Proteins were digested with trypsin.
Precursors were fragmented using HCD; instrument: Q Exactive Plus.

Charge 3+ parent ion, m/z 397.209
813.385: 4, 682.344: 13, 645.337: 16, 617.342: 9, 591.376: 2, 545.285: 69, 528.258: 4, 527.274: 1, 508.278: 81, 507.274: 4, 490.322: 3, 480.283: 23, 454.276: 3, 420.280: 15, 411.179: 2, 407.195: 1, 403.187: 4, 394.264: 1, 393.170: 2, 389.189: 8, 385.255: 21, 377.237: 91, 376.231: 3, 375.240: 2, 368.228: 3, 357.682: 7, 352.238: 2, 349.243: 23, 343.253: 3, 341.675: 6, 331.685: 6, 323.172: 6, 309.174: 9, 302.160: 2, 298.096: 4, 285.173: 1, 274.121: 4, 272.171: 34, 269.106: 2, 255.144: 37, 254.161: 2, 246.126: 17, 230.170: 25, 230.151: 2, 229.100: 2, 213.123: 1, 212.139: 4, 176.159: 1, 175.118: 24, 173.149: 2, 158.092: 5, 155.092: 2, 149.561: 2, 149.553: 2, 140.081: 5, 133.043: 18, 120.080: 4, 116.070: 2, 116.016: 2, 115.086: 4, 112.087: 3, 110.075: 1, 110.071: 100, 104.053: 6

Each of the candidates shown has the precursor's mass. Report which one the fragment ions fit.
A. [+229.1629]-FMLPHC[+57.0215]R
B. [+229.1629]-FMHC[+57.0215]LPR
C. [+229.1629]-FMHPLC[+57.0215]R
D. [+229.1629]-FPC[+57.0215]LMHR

B; [+229.1629]-FMHC[+57.0215]LPR.

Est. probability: 99%
Fragment annotation:
ion	m/z
immonium M	104.053
immonium H	110.071
immonium R-NH3	112.087
immonium F	120.080
immonium C(cam)	133.043
y1-NH3	158.092
y1	175.118
cleaved tag	230.170
internal C[+57.0215]L-CO	246.126
y2-H2O	254.161
y2-NH3	255.144
internal MH	269.106
y2	272.171
internal C[+57.0215]L	274.121
internal HC[+57.0215]	298.096
b3²⁺	323.172
y5²⁺	341.675
a1	349.243
y3-NH3	368.228
b1	377.237
y3	385.255
b4²⁺	403.187
y6²⁺	407.195
internal HC[+57.0215]L	411.179
a2	480.283
b2	508.278
y4-H2O	527.274
y4-NH3	528.258
y4	545.285
a3	617.342
b3	645.337
y5	682.344
y6	813.385